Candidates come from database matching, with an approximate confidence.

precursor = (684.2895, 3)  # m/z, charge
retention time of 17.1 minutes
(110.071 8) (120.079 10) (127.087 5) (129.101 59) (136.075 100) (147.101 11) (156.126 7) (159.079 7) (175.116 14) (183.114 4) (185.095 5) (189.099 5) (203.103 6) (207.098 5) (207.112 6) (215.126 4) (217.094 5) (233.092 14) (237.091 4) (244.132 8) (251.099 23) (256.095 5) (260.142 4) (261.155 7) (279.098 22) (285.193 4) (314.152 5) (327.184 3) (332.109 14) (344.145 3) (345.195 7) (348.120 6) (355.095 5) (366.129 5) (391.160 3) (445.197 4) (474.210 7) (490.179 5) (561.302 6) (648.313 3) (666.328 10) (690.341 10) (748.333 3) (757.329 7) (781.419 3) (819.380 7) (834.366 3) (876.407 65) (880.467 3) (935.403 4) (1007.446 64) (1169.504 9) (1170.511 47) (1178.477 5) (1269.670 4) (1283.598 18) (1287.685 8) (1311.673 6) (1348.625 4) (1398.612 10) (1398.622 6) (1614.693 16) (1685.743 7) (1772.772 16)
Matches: {"YDSATDDLYMGEEEKER": 0.99}
Chemical formula: C85H127N21O36S; Monoisotopic mass: 2049.8473 Da; Backbone bonds with an ion: 13 of 16; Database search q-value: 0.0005; Residues the ladder does not order: Y1-D2, E14-E16
Peak annotations:
Y immonium 136.075
y1 175.116
a2 251.099
b2 279.098
int. TDD 332.109
int. DDL 344.145
b3-18 348.120
b3 366.129
int. TDDL 445.197
y4 561.302
y5 690.341
y12-18^2 748.333
y12^2 757.329
y6 819.380
y14-18^2 834.366
y7 876.407
y16-18^2 935.403
y8 1007.446
y9 1170.511
y10 1283.598
y11 1398.622
y13 1614.693
y14 1685.743
y15 1772.772

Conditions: The protein sample was treated with trypsin for digestion.